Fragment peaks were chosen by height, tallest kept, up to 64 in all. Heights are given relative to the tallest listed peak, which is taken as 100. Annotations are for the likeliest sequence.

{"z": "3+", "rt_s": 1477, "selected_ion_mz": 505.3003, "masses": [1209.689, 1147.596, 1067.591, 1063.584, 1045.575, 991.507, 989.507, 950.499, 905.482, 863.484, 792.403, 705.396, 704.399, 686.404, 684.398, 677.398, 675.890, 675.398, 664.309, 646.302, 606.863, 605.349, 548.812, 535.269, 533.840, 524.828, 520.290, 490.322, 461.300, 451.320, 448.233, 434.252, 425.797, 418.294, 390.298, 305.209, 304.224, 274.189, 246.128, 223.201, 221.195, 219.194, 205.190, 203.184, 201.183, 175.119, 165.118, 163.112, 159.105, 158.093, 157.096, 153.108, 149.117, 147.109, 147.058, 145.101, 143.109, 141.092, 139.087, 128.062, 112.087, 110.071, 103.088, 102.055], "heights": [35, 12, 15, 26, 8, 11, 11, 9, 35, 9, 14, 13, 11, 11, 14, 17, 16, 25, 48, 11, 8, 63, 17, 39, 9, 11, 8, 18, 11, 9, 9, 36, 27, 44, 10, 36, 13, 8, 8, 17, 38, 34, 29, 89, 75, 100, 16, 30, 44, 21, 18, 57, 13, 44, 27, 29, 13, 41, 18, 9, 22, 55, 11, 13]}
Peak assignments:
175.119: y1 +R
274.189: y2 +V
448.233: y3 +C[Propionamide]
535.269: y4 +S
664.309: y5 +E
548.812: y6++ +K[iTRAQ8plex]
418.294: b1 +[iTRAQ8plex]-L
425.797: b2++ +K[iTRAQ8plex]
490.322: b3++ +E
533.840: b4++ +S
158.093: y1-NH3
646.302: y5-H2O
524.828: b4-H2O++
390.298: a1
102.055: imm(E)
112.087: imm(R-NH3)
Suggested sequence: [iTRAQ8plex]-LK[iTRAQ8plex]ESC[Propionamide]VR 0.90
Formula: C51[13C]14H116N18[15N]2O18S | Calculated mass: 1512.8908 Da | Mass error: -7.7 ppm | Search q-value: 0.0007 | Taxon: Capra hircus | Order not shown by the fragments: none

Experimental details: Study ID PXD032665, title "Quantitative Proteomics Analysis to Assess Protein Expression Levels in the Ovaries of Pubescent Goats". Organism: Capra hircus. The sample: strain: Anhui white goat; material: ovary; itraq mix: prepubertal and pubertal ovaries. Enzyme used for proteolysis: trypsin. Spectra were acquired on Q Exactive HF.